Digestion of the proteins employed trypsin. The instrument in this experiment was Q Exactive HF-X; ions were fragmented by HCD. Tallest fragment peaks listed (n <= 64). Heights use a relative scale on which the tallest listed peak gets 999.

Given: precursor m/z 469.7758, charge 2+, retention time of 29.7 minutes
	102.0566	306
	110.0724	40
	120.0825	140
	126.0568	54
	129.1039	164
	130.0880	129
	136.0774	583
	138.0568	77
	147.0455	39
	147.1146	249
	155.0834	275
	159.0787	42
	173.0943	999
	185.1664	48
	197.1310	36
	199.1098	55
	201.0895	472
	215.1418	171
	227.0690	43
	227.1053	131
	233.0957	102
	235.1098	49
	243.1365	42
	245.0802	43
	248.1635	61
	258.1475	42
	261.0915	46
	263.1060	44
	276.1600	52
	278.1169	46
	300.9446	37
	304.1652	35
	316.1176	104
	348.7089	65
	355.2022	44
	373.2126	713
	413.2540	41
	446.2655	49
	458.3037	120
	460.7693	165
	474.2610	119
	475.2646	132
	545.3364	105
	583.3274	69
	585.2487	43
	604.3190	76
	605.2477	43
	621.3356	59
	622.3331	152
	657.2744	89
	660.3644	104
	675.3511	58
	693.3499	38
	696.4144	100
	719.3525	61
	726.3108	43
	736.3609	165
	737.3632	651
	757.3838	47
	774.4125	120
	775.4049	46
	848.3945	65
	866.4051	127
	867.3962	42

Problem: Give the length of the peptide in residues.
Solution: 8 amino acid residues.

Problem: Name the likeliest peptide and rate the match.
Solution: EILHEAVK
ID confidence: confident, 99%

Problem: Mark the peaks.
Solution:
102.0566	a1
110.0724	immonium H
129.1039	y1-18
130.0880	y1-17
147.1146	y1
215.1418	a2
243.1365	b2
348.7089	y6^2+
446.2655	y4
460.7693	precursor-18^2+
475.2646	b4-18
583.3274	y5
604.3190	b5-18
622.3331	b5
675.3511	b6-18
696.4144	y6
774.4125	b7-18

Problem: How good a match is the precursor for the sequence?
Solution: Calculated m/z 469.7689 implies an error of +14.7 ppm.

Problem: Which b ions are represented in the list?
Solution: b2 and b5.